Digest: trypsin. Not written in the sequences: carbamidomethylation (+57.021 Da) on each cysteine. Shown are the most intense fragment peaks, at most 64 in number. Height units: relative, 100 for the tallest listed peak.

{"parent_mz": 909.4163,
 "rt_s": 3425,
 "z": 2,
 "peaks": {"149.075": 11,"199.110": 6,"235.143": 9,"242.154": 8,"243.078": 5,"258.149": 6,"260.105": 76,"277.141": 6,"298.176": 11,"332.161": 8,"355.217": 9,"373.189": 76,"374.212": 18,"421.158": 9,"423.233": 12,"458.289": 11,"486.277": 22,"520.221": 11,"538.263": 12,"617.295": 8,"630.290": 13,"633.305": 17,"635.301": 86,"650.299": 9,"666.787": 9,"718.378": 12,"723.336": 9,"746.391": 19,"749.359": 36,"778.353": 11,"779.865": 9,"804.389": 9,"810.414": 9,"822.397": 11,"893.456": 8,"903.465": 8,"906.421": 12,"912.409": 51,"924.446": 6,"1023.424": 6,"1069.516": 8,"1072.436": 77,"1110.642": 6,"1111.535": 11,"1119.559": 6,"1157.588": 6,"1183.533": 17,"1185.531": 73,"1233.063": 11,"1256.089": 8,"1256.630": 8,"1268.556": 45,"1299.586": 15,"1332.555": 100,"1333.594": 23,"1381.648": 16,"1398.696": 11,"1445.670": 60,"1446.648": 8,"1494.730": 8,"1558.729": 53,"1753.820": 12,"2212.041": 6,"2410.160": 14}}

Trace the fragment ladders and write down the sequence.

The 2+ precursor ion, m/z 909.4163, has neutral mass 1816.818 Da.

Reading the y ions from the C-terminus, with water plus a proton (19.018) as the start:
y 423.233: +404.215 = residues not identified by this step
y 538.263: +115.030 = D
y 749.359: +211.096 = perhaps N + P (order unknown)
y 912.409: +163.050 = Y
y 1072.436: +160.027 = C(+57.02)
y 1185.531: +113.095 = L/I
y 1332.555: +147.024 = M(+15.99)
y 1558.729: +226.174 = possibly L/I + L/I
Last y ion to whole peptide (MH+): 259.10 = perhaps C(+57.02) + V, or M + Q (order unknown)

Reading the b ions from the N-terminus, with a proton (1.007) as the start:
b2 260.105: +259.098 = perhaps C(+57.02) + V, or M + Q (order unknown)
b3 373.189: +113.084 = L/I
b4 486.277: +113.088 = L/I
b5 633.305: +147.028 = M(+15.99)
b6 746.391: +113.086 = L/I
b7 906.421: +160.030 = C(+57.02)
b9 1183.533: +277.112 = perhaps N + Y (order unknown)

The complement of y 749.359 lies 114.06 from b 1183.533: N
The complement of y 538.263 lies 97.04 from b 1183.533: P

From these steps alone: <259.098>LLM[+15.9949]LCYNPD<404.215>. L is written for L/I.

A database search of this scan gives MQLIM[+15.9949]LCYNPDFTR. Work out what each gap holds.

- MQ: calculated 259.099, observed 259.098
- FTR: calculated 404.217, observed 404.215
Whole peptide: calculated 1816.831 Da, measured 1816.818.

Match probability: 0.99
Fragment assignments: 243.08 = b2-NH3, 260.11 = b2, 373.19 = b3, 374.21 = int. LIM[+15.9949], 421.16 = int. M[+15.9949]LC, 423.23 = y3, 486.28 = b4, 538.26 = y4, 617.30 = y5-H2O, 633.31 = b5, 666.79 = y10^2, 723.34 = y11^2, 746.39 = b6, 749.36 = y6, 779.87 = y12^2, 906.42 = b7, 912.41 = y7, 1072.44 = y8, 1183.53 = b9, 1185.53 = y9, 1332.56 = y10, 1381.65 = y11-CH4SO, 1445.67 = y11, 1494.73 = y12-CH4SO, 1558.73 = y12